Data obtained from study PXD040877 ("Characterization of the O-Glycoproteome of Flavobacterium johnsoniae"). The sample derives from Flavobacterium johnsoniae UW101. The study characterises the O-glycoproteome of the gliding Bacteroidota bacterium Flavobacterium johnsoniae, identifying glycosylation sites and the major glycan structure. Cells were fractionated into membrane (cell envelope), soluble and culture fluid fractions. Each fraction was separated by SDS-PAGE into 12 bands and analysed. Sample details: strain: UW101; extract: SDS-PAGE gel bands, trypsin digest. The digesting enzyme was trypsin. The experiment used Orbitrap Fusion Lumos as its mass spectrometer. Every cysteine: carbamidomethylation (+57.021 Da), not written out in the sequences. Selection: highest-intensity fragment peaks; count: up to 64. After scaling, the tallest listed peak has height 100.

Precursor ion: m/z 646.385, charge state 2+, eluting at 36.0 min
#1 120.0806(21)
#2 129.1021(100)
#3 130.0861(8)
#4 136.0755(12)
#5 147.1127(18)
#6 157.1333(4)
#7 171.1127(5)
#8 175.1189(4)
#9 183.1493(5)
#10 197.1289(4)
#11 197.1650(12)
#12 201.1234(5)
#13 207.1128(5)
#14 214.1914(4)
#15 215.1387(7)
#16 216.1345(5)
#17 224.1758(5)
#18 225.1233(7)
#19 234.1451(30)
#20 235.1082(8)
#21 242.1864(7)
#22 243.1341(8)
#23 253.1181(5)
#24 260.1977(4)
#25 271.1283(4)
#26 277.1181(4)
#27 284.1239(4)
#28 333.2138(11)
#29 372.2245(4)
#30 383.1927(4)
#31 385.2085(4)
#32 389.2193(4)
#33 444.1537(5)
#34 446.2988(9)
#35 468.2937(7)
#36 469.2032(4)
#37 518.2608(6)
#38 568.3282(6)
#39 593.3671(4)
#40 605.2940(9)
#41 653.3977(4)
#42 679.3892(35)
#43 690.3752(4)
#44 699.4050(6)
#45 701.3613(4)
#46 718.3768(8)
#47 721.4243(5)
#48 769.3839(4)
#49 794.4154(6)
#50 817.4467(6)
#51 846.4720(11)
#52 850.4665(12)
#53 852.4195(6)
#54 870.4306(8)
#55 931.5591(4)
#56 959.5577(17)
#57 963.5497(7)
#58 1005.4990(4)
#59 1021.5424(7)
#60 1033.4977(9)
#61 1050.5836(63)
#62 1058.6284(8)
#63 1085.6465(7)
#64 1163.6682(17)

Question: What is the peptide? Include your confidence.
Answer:
- KISLEQFLVSK	confident

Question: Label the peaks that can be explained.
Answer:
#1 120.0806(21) Imm-F
#2 129.1021(100) y1-H2O
#3 130.0861(8) y1-NH3
#4 136.0755(12) none
#5 147.1127(18) y1
#6 157.1333(4) none
#7 171.1127(5) none
#8 175.1189(4) none
#9 183.1493(5) none
#10 197.1289(4) none
#11 197.1650(12) none
#12 201.1234(5) internal IS
#13 207.1128(5) none
#14 214.1914(4) a2
#15 215.1387(7) internal LE-CO
#16 216.1345(5) y2-H2O
#17 224.1758(5) b2-H2O
#18 225.1233(7) internal LE-H2O
#19 234.1451(30) y2
#20 235.1082(8) none
#21 242.1864(7) b2
#22 243.1341(8) internal LE
#23 253.1181(5) none
#24 260.1977(4) none
#25 271.1283(4) none
#26 277.1181(4) none
#27 284.1239(4) none
#28 333.2138(11) y3
#29 372.2245(4) none
#30 383.1927(4) none
#31 385.2085(4) none
#32 389.2193(4) internal QFL
#33 444.1537(5) none
#34 446.2988(9) y4
#35 468.2937(7) none
#36 469.2032(4) none
#37 518.2608(6) internal LEQF
#38 568.3282(6) none
#39 593.3671(4) y5
#40 605.2940(9) none
#41 653.3977(4) none
#42 679.3892(35) none
#43 690.3752(4) none
#44 699.4050(6) b6
#45 701.3613(4) none
#46 718.3768(8) none
#47 721.4243(5) y6
#48 769.3839(4) none
#49 794.4154(6) none
#50 817.4467(6) none
#51 846.4720(11) b7
#52 850.4665(12) y7
#53 852.4195(6) none
#54 870.4306(8) none
#55 931.5591(4) a8
#56 959.5577(17) b8
#57 963.5497(7) y8
#58 1005.4990(4) none
#59 1021.5424(7) none
#60 1033.4977(9) none
#61 1050.5836(63) y9
#62 1058.6284(8) b9
#63 1085.6465(7) none
#64 1163.6682(17) y10

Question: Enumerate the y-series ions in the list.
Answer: y1, y2, y3, y4, y5, y6, y7, y8, y9 and y10.

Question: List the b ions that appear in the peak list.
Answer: b2, b6, b7, b8 and b9.

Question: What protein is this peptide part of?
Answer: Hypothetical lipoprotein (Fjoh_1393, A5FK44), residues 399 to 409.

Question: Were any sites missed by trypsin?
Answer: Count: 1. Location: after K1.